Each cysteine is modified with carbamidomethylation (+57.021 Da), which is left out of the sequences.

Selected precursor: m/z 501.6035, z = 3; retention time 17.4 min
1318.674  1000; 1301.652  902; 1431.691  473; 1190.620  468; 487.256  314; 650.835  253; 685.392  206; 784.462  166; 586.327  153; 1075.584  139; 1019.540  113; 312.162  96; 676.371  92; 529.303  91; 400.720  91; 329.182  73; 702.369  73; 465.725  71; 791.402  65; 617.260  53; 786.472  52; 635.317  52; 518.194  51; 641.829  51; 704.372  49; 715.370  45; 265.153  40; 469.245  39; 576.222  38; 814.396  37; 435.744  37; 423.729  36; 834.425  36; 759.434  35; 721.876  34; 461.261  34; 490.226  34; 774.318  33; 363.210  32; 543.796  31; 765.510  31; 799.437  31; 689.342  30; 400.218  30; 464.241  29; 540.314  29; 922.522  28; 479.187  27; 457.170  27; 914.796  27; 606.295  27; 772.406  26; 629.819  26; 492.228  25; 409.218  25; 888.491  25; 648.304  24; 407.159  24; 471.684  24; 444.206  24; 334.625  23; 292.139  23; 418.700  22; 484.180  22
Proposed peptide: ALQDGPHVVVGTPGR (confidence 99%)
Theoretical neutral mass: 1501.8001 Da
Error: -7.6 ppm
Share of listed intensity explained: 62%
Backbone bonds with an ion: 8 of 14
Protein: ATP-dependent RNA helicase eIF4A (PDIGIT_LOCUS2227, A0A9W4XL88)
Peak assignments: 292.14 -> int GPH, 312.16 -> y3-NH3, 461.26 -> y9++, 469.25 -> y5-H2O, 487.26 -> y5, 529.30 -> y11-H2O++, 586.33 -> y6, 650.84 -> y13-H2O++, 685.39 -> y7, 784.46 -> y8, 1075.58 -> y11, 1190.62 -> y12, 1301.65 -> y13-NH3, 1318.67 -> y13

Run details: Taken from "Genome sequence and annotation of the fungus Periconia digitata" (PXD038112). Biological source: Periconia digitata. Conditions of this sample: strain: Y3 (CNCM I-4278); material: mycelium. Cleaved with trypsin. Source instrument: timsTOF Pro.